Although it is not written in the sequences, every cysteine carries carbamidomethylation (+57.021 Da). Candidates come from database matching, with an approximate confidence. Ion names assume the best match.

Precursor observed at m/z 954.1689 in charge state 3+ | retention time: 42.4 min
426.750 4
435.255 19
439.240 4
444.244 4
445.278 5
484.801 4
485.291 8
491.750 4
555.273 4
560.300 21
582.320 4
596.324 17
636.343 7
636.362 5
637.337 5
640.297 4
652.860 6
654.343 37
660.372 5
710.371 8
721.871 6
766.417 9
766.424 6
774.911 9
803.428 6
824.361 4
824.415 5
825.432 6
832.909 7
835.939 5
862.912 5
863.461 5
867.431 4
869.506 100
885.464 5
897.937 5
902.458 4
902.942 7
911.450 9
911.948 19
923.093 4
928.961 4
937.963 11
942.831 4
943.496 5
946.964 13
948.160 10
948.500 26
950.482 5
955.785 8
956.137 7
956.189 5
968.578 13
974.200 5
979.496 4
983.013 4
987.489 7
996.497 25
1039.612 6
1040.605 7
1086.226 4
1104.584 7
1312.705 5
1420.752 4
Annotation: y8-17^2 at 426.75 | y8^2 at 435.26 | y4 at 445.28 | y9^2 at 484.80 | b5 at 555.27 | y5 at 560.30 | b11^2 at 596.32 | b6-18 at 636.34 | b12^2 at 652.86 | b6 at 654.34 | b13^2 at 710.37 | b14^2 at 774.91 | y8 at 869.51 | b17-18^2 at 902.46 | b17-17^2 at 902.94 | b17^2 at 911.45 | b17^2 M+1 at 911.95 | b18-18^2 at 937.96 | b18^2 at 946.96 | precursor-18^3 at 948.16 | precursor-17^3 at 948.50 | y9 at 968.58 | b9 at 979.50 | b19-18^2 at 987.49 | b19^2 at 996.50 | y10 at 1039.61 | y13 at 1312.71
Candidate: EAKPEVPPMLVLDEN[+0.9840]GTAVPLVDLQGK
Confidence: 0.85
PTMs: deamidation on N15; Calculated mass: 2859.4940 Da; Explained intensity: 68%; Bonds covered: 12 of 26

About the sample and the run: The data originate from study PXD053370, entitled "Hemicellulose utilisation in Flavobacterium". Material from Flavobacterium sp. F52 was analysed. Recorded for this sample: strain: DSM2064 (UW101); material: whole cells; medium: minimal A medium with glucose. Peptides were produced with trypsin as the protease. The data come from Orbitrap Fusion.